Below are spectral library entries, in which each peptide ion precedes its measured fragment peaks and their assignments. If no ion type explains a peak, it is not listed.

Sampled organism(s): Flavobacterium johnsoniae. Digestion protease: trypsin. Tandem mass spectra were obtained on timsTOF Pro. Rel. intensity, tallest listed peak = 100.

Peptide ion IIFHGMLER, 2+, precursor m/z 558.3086
```text
889.431 100 y7
742.368 81 y6
605.309 80 y5
1115.598 47 prec
1002.520 31 y8
285.136 10 internal-FH
548.287 4 y4
699.358 3 b6
872.422 3 y7-17
257.140 3 internal-FH-28
588.285 3 y5-17
725.351 3 y6-17
436.220 2 y7-18^2
400.221 2 y3-17
227.178 2 b2
511.306 2 b4
```
Estimated probability: 99%

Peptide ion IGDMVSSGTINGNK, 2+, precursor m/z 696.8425
```text
877.439 100 y9
1392.676 27 prec
790.409 24 y8
976.506 24 y10
703.372 23 y7
516.248 18 b5
403.165 16 internal-GDMV
417.180 12 b4
488.256 12 a5
1279.594 11 y13
860.417 6 y9-17
304.096 5 internal-GDM
1107.541 5 y11
690.314 4 b7
545.300 4 y5
603.285 4 b6
```
Estimated probability: 99%